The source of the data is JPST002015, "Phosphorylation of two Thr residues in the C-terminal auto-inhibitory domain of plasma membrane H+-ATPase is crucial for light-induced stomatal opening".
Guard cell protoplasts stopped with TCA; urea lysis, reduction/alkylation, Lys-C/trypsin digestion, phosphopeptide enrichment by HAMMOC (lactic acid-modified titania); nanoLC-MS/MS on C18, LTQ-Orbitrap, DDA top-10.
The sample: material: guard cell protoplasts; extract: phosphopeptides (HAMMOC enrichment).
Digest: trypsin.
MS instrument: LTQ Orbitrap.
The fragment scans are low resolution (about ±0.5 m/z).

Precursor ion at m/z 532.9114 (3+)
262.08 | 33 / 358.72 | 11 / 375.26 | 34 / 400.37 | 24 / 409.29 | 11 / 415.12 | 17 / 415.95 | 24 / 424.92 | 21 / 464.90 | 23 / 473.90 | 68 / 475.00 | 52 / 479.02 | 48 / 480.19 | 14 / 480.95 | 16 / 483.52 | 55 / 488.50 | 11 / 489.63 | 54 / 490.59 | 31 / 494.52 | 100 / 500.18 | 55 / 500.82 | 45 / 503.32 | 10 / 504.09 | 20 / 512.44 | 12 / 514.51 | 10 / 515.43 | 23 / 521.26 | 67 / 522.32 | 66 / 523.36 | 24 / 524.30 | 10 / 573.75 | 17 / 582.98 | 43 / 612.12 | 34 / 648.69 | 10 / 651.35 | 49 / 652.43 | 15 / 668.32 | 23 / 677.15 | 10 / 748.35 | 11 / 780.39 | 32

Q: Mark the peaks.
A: y2 +SR = 262.08, y3 +I = 375.26, y4 +F = 522.32, y5 +E = 651.35, y6 +E = 780.39, y9++ +WPT = 582.98, b5++ = 358.72, b6++ +T = 409.29, b7++ +E = 473.90, b9++ +EF = 612.12, b10++ +I = 668.32, y8-H2O++ = 480.95, b3-H2O = 415.12, b4-H3PO4 = 521.26, b6-H2O++ = 400.37, b7-H3PO4++ = 424.92, b7-H2O++ = 464.90, y8++ or b8-H3PO4++ = 489.63, parent-H3PO4+++ = 500.18, y4 M+1 = 523.36, y5 M+1 = 652.43

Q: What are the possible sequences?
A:
- KHS[Phospho]WPTEEFISR (0.85)
- KHSWPT[Phospho]EEFISR (0.10)

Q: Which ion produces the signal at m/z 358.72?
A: That peak, m/z 358.72, is b5++: the first 5 residues (KHSWP), charge 2+.

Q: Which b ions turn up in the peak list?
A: b5, b6, b7, b9 and b10.

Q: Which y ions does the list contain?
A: y2, y3, y4, y5, y6 and y9.